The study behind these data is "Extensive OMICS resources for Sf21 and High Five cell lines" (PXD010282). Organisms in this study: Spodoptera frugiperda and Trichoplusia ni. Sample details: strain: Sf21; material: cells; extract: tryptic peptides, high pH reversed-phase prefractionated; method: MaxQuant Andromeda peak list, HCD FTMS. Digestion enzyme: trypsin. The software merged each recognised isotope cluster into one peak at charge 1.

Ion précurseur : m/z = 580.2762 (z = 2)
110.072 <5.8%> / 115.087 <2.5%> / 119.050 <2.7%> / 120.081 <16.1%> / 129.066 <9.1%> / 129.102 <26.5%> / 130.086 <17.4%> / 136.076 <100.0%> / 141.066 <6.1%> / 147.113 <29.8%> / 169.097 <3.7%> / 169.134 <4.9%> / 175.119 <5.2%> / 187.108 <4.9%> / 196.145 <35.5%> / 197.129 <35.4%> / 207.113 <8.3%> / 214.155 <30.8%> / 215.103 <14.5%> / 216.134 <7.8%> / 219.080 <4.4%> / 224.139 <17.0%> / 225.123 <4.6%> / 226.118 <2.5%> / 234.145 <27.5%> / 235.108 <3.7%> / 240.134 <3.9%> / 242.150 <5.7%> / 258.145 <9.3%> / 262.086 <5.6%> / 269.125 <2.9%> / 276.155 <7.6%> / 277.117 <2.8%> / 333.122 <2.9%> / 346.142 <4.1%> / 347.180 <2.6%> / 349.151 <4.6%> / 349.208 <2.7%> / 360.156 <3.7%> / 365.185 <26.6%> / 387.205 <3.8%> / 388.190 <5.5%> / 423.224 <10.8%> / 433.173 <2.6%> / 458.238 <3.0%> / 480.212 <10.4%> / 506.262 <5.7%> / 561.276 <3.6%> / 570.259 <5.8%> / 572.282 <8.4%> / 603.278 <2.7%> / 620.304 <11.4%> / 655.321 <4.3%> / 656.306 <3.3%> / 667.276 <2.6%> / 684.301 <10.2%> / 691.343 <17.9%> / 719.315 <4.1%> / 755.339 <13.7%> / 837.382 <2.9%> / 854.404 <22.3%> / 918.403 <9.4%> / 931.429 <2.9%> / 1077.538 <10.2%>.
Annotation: y1 147.113, y2 276.155, y3 423.224, y4 570.259, y5 684.301, y6 755.339, y7 918.403, b2 242.150, y1-18 129.102, y1-17 130.086, y2-18 258.145, y4-64 506.262, y4-17(2+) 277.117, y5-64 620.304, y5-17 667.276, y6-64 691.343, y7-64 854.404, b2-18 224.139, b2-17 225.123, b3-18 387.205, b3-17 388.190, b4-18 458.238, b5-18 572.282, b6-18 719.315, a2 214.155, int YA-28 207.113, int YA 235.108, int NM(+15.99) 262.086, int ANM(+15.99) 333.122, int YAN 349.151, imm(F) 120.081, imm(Y) 136.076
Leading candidate: QLYANM(+15.99)FEK - 99%
Mods: oxidation on M6
Formula: C52H78N12O16S
Error: -0.1 ppm
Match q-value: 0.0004